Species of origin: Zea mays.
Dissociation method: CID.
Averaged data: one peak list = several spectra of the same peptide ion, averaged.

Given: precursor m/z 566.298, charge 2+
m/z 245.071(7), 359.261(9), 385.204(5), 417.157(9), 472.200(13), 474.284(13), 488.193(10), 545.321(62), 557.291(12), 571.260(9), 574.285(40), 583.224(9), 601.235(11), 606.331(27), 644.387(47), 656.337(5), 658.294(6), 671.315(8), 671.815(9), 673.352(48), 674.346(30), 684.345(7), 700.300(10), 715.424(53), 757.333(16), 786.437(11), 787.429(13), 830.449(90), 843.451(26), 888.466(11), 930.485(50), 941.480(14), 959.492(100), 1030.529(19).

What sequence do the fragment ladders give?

Taking the precursor at m/z 566.298 with its charge of 2+, we get a neutral mass of 1130.581 Da.

Series: y; read from: C-terminus; start: water plus a proton (19.018):
y ion 359.261: +340.243 = a stretch that the mass alone does not identify
y ion 474.284: +115.023 = D
y ion 545.321: +71.037 = A
y ion 644.387: +99.066 = V
y ion 715.424: +71.037 = A
y ion 830.449: +115.025 = D
y ion 959.492: +129.043 = E
y ion 1030.529: +71.037 = A
What is left from the last y ion to MH+: 101.06 = T

Series: b; read from: N-terminus; start: a proton (1.007):
b ion 417.157: +416.150 = a stretch that the mass alone does not identify
b ion 488.193: +71.036 = A
b ion 658.294: +170.101 = a gap that fits A + V, or G + L/I (order open)

So far the sequence reads TAEDAVAD[gap 340.243], with masses in place of the unread parts.

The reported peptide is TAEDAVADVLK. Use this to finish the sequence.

- VLK: calculated 340.247, observed 340.243
Calculated mass 1130.582 Da; observed 1130.581 Da.

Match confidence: confident, 99%
Peak annotations:
ion	m/z
y9	959.49
y8	830.45
y5	545.32
y7	715.42
y6	644.39
y10	1030.53
y9-H2O	941.48
y4	474.28
prec-H2O++	557.29
b5	488.19
b4	417.16
y3	359.26
internal ED	245.07
b7	658.29
internal VADV	385.20